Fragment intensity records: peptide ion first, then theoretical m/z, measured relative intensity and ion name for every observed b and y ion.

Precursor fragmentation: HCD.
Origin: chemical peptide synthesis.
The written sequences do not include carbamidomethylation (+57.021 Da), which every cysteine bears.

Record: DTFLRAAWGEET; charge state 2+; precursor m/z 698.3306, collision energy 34
120.066 100 y1
217.082 26 b2
249.108 26 y2
364.150 13 b3
378.151 2 y3
435.172 4 y4
477.234 4 b4
481.248 2 b8 2+
509.759 11 b9 2+
574.280 2 b10 2+
621.251 9 y5
633.336 28 b5
704.373 17 b6
775.410 64 b7
919.427 13 y8
961.489 60 b8
1018.510 38 b9
1032.511 15 y9
1147.553 62 b10
1179.579 6 y10
1276.596 6 b11

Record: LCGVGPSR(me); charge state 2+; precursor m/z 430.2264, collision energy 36
189.135 54 y1
274.122 14 b2
276.167 4 y2
331.143 12 b3
373.219 14 y3
373.684 1 y7 2+
430.241 71 y4
529.309 20 y5
586.331 100 y6
746.361 31 y7

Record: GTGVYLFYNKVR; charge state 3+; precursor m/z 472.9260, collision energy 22
159.076 13 b2
315.166 2 b4
413.732 7 y6 2+
470.274 13 y7 2+
516.325 2 y4
551.806 45 y8 2+
601.340 9 y9 2+
629.851 100 y10 2+
679.389 4 y5
826.457 5 y6
939.541 2 y7

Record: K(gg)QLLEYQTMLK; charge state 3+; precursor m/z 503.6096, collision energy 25
147.113 23 y1
242.648 9 b3 2+
260.197 18 y2
310.675 6 y5 2+
363.711 9 b5 2+
371.204 26 b2
391.237 13 y3
392.207 24 y6 2+
445.243 9 b6 2+
456.728 5 y7 2+
484.288 100 b3
492.285 73 y4
597.372 51 b4
620.344 64 y5
625.316 5 b9 2+
726.414 89 b5
783.407 92 y6
889.478 14 b6
912.450 71 y7
1025.534 12 y8

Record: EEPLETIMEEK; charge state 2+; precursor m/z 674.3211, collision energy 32
147.113 19 y1
259.092 25 b2
276.155 22 y2
356.145 2 b3
405.198 13 y3
536.238 30 y4
545.278 100 y9 2+
598.272 2 b5
649.323 18 y5
750.370 52 y6
879.413 86 y7
992.497 40 y8
1089.550 49 y9

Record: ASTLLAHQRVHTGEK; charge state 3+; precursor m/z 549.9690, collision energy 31
147.113 10 y1
159.076 12 b2
260.124 3 b3
333.177 4 y3
434.225 9 y4
477.759 3 y8 2+
546.289 23 y9 2+
581.807 67 y10 2+
638.349 100 y11 2+
686.876 3 b13 2+
694.891 65 y12 2+
745.415 66 y13 2+
751.397 3 b14 2+
788.931 29 y14 2+

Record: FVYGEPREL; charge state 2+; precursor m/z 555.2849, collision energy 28
247.144 22 b2
410.207 1 b3
432.217 8 y7 2+
514.298 24 y4
643.341 4 y5
700.362 29 y6
863.426 100 y7
962.494 5 y8

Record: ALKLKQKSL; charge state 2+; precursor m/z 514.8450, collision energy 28
132.102 4 y1
185.128 15 b2
219.134 26 y2
313.223 10 b3
347.229 13 y3
405.782 57 b7 2+
422.784 100 y7 2+
426.307 29 b4
449.298 64 b8 2+
475.287 14 y4
479.326 25 y8 2+
554.402 7 b5
603.382 36 y5
682.461 12 b6
716.466 50 y6
810.556 16 b7
844.561 33 y7
897.588 1 b8

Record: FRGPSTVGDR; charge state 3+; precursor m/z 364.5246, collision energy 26
175.119 23 y1
223.622 4 y4 2+
273.145 1 b5 2+
290.146 4 y2
304.177 4 b2
323.669 1 b6 2+
347.167 100 y3
361.198 13 b3
446.236 34 y4
458.251 2 b4
545.283 11 b5
547.283 8 y5
634.315 3 y6
646.331 26 b6

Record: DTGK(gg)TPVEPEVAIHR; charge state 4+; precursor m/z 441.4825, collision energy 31
156.593 3 y2 2+
175.119 22 y1
213.135 3 y3 2+
217.082 29 b2
248.653 8 y4 2+
258.624 3 b4 2+
274.492 15 y7 3+
298.187 12 y5 2+
309.148 3 b5 2+
312.178 37 y2
362.709 3 y6 2+
382.880 6 y10 3+
411.235 100 y7 2+
425.262 37 y3
475.756 4 y8 2+
496.299 82 y4
516.241 4 b4
573.817 18 y10 2+
595.367 63 y5
617.289 10 b5
624.341 9 y11 2+
724.410 32 y6
813.410 3 b7
821.463 75 y7
950.505 17 y8
1049.574 6 y9

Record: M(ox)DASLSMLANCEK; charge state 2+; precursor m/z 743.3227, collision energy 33
147.113 11 y1
263.070 100 b2
276.155 6 y2
334.107 65 b3
421.139 20 b4
436.186 28 y3
534.223 3 b5
550.229 39 y4
621.266 50 y5
734.350 45 y6
865.379 33 b8
936.417 3 b9
952.423 80 y8
1065.507 30 y9
1152.539 45 y10
1223.576 17 y11
1338.603 5 y12

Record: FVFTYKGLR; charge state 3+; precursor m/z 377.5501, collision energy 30
175.119 29 y1
237.163 6 y4 2+
247.144 27 b2
318.695 21 y5 2+
345.224 73 y3
369.219 49 y6 2+
442.753 65 y7 2+
473.319 76 y4
492.287 12 y8 2+
636.383 100 y5
737.430 86 y6
884.499 13 y7

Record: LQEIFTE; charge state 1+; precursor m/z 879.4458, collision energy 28
242.150 40 b2
249.108 7 y2
371.193 100 b3
396.177 7 y3
484.277 25 b4
631.345 8 b5